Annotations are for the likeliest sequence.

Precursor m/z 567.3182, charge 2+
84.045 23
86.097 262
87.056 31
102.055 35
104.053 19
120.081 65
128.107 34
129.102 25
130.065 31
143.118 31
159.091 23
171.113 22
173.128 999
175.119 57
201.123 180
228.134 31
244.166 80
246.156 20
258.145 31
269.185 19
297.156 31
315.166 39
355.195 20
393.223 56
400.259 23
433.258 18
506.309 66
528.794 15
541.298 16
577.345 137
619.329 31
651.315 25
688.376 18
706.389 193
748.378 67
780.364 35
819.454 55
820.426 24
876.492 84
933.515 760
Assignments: 84.045 Imm-E-H2O; 86.097 Imm-L/I; 102.055 Imm-E; 120.081 Imm-F; 143.118 IG-CO internal; 171.113 IG internal; 173.128 a2; 175.119 y1; 201.123 b2; 228.134 IGG internal; 246.156 y2; 258.145 b3; 297.156 b4-H2O; 315.166 b4; 393.223 y3; 506.309 y4; 577.345 y5; 688.376 y6-H2O; 706.389 y6; 876.492 y8; 933.515 y9
Assignment: SIGGLEALFAR (confidence 99%)
Chemical formula: C51H84N14O15
Cleavages seen: 9 of 10
From protein: phosphoserine transaminase (F7D13_10825, A0ABX6EKQ0)
Protein positions: 269-279
Neutral mass: 1132.622 Da
Specificity: one end was not made by the enzyme

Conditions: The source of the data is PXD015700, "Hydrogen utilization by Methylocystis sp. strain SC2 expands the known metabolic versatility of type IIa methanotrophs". Sample source (organism): Methylocystis hydrogenophila. Recorded for this sample: strain: SC2; material: cells. The proteins had been digested by trypsin. Note that the instrument was Q Exactive.